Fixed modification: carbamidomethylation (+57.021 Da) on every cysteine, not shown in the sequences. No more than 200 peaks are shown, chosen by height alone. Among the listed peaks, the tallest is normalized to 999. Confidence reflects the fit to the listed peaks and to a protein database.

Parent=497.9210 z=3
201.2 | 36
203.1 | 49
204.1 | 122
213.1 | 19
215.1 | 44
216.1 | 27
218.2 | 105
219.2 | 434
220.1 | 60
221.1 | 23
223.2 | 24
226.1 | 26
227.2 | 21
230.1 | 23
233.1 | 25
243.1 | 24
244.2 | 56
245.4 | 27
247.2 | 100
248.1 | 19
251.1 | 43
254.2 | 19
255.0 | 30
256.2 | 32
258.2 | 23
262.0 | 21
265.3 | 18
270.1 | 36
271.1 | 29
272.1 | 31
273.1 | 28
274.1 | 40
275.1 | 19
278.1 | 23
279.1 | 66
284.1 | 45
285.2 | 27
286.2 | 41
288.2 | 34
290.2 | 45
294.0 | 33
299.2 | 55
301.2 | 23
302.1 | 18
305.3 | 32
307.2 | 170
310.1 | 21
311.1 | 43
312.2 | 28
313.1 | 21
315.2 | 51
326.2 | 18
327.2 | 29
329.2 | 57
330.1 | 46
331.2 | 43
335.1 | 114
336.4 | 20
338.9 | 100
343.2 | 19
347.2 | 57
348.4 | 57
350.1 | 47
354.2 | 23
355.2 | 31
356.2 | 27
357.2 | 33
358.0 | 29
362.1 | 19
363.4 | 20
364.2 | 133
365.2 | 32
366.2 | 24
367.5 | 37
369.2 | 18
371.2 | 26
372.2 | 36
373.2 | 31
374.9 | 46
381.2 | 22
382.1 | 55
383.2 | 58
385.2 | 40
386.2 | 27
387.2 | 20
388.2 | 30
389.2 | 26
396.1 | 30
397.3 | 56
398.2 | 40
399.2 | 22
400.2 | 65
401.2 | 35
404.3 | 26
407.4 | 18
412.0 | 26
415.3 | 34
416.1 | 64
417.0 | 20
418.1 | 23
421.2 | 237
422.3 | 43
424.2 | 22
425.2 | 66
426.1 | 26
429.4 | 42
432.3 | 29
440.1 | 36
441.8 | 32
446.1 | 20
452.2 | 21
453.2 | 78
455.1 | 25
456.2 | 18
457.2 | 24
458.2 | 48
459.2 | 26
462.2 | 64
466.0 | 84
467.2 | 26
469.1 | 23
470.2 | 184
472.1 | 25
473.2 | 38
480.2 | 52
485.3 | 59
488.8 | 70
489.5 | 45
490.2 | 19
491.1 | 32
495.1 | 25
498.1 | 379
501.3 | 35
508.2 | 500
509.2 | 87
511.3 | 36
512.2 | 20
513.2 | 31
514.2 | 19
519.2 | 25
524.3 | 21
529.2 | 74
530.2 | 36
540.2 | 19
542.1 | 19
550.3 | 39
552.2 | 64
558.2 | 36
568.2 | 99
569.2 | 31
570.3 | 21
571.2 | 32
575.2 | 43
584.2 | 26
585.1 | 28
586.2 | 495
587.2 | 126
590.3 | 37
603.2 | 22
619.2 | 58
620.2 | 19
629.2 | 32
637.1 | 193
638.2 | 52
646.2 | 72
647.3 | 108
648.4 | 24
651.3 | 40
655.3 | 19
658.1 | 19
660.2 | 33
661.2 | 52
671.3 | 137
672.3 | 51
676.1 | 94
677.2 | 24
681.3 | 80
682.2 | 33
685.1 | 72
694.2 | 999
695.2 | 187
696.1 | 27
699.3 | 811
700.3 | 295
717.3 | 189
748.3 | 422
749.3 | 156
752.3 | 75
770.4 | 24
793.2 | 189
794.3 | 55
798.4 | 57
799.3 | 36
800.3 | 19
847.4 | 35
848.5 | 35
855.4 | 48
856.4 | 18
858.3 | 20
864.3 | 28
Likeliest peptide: KGETLGIVGESGCGK
Confidence: 0.50
Lower-ranked matches: KGETLGLVGESGCGK 0.50
Mass alone cannot separate the I and L versions.
Fragment matches under the best match: 204.1 is y2 | 364.2 is y3 | 365.2 is y3 iso1 | 421.2 is y4 | 422.3 is y4 iso1 | 508.2 is y5 | 509.2 is y5 iso1 | 568.2 is b6-H2O | 586.2 is b6 | 587.2 is b6 iso1 | 637.1 is y6 | 638.2 is y6 iso1 | 681.3 is b7-H2O | 682.2 is b7-H2O iso1 | 694.2 is y7 | 695.2 is y7 iso1 | 699.3 is b7 | 700.3 is b7 iso1 | 793.2 is y8 | 794.3 is y8 iso1

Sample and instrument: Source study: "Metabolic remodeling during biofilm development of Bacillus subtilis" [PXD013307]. Sample organism: Bacillus subtilis subsp. subtilis NCIB 3610 = ATCC 6051 = DSM 10. Digested with trypsin. MS2 fragmentation method: HCD. Fragment m/z values are accurate only to about 0.5.